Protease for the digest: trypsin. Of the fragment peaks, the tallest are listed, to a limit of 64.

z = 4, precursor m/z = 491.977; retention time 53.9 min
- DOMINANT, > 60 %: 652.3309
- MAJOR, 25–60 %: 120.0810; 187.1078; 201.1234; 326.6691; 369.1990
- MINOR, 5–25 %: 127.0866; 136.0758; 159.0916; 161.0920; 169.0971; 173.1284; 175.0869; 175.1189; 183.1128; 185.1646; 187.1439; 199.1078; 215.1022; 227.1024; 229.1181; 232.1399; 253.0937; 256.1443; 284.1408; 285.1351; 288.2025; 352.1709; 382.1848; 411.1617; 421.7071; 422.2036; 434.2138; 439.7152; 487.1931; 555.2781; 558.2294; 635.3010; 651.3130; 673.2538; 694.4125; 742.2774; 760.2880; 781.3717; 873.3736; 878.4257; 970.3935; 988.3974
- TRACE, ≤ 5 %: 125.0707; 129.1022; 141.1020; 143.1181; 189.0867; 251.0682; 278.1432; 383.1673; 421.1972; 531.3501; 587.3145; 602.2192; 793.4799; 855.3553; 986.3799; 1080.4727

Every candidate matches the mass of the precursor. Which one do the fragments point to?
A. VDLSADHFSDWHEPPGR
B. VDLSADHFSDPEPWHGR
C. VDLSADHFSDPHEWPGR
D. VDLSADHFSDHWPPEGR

B
Match counts for b and y ions: 8 for A, 11 for B, 7 for C and 8 for D.

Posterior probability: 99%
Fragment matches:
175.1189 y1
232.1399 y2
369.1990 y3
555.2781 y4
278.1432 y4^2
652.3309 y5
326.6691 y5^2
781.3717 y6
878.4257 y7
439.7152 y7^2
215.1022 b2
352.1709 y3-17
635.3010 y5-17
382.1848 y6-18^2
187.1078 a2
173.1284 internal-LS-28
183.1128 internal-LS-18
199.1078 internal-PE-28
201.1234 internal-LS
227.1024 internal-PE
229.1181 internal-DL
253.0937 internal-DH
256.1443 internal-PW-28
284.1408 internal-PW
285.1351 internal-HF
411.1617 internal-SADH
421.1972 internal-PWH
487.1931 internal-DHFS
120.0810 imm F
159.0916 imm W